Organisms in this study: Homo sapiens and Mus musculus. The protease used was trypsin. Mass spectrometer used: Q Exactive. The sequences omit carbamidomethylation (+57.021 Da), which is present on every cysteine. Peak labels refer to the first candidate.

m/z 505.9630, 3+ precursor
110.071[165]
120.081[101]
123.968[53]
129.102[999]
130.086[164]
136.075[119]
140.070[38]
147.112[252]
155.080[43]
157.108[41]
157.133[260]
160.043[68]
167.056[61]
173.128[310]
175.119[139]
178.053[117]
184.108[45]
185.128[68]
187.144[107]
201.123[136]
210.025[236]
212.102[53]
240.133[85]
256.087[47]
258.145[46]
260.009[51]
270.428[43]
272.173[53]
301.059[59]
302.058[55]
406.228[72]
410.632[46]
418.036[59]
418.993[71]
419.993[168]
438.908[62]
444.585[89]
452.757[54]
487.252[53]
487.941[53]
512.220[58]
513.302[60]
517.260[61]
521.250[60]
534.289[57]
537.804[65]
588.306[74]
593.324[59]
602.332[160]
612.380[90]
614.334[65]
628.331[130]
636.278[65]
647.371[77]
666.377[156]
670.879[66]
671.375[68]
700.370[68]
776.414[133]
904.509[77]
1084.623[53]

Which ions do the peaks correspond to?
147.112 -> y1 +K; 406.228 -> y4 +TSA; 534.289 -> y5 +Q; 647.371 -> y6 +I; 776.414 -> y7 +E; 904.509 -> y8 +K; 452.757 -> y8++; 537.804 -> y10++ +AV; 602.332 -> y11++ +E; 666.377 -> y12++ +K; 444.585 -> y12+++; 185.128 -> b2 +AL; 513.302 -> b5 +KEA; 129.102 -> y1-H2O; 130.086 -> y1-NH3; 201.123 -> y2-NH3; 517.260 -> y5-NH3; 593.324 -> y11-H2O++; 157.133 -> a2

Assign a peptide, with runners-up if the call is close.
{"ALKEAVKEIQTSAK": "firm"}